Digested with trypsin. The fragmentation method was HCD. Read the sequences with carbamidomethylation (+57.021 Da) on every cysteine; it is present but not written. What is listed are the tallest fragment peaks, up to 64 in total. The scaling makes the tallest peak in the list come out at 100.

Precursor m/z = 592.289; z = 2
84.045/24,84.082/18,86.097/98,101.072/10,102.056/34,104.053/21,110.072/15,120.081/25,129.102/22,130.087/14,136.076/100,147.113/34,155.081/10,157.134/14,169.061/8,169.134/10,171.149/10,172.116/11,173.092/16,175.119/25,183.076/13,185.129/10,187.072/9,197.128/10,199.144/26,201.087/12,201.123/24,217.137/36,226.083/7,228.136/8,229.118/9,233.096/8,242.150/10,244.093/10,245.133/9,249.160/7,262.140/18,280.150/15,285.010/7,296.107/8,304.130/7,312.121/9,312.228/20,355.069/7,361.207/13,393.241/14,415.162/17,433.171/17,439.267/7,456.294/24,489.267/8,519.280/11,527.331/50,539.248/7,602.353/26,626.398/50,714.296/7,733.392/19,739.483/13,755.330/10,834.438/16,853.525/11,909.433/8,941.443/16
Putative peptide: EGYTMLQVDK
Assignment confidence: very high, 99%
Modifications: none | Matched intensity: 44% | Bonds covered: 8 of 9 | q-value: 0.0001 | Measured neutral mass: 1182.563 Da | Order taken from the database: E1-G2
Explained peaks:
84.045/24 Imm-E-H2O,84.082/18 Imm-K-NH3,86.097/98 Imm-L/I,101.072/10 Imm-Q,102.056/34 a1,104.053/21 Imm-M,110.072/15 n/a,120.081/25 n/a,129.102/22 y1-H2O,130.087/14 y1-NH3,136.076/100 Imm-Y,147.113/34 y1,155.081/10 n/a,157.134/14 n/a,169.061/8 b2-H2O,169.134/10 n/a,171.149/10 n/a,172.116/11 n/a,173.092/16 n/a,175.119/25 n/a,183.076/13 n/a,185.129/10 n/a,187.072/9 b2,197.128/10 n/a,199.144/26 n/a,201.087/12 n/a,201.123/24 n/a,217.137/36 n/a,226.083/7 n/a,228.136/8 n/a,229.118/9 n/a,233.096/8 n/a,242.150/10 n/a,244.093/10 n/a,245.133/9 n/a,249.160/7 n/a,262.140/18 y2,280.150/15 n/a,285.010/7 n/a,296.107/8 n/a,304.130/7 n/a,312.121/9 n/a,312.228/20 n/a,355.069/7 n/a,361.207/13 y3,393.241/14 n/a,415.162/17 n/a,433.171/17 b4-H2O,439.267/7 n/a,456.294/24 n/a,489.267/8 y4,519.280/11 n/a,527.331/50 n/a,539.248/7 n/a,602.353/26 y5,626.398/50 n/a,714.296/7 n/a,733.392/19 y6,739.483/13 n/a,755.330/10 n/a,834.438/16 y7,853.525/11 n/a,909.433/8 n/a,941.443/16 n/a
Likely also present: EAENLVAPALR (2+, m/z 591.83): y1 175.119, b2 201.087, y4 456.294, y5 527.331, y6 626.398, y7 739.483, y8 853.525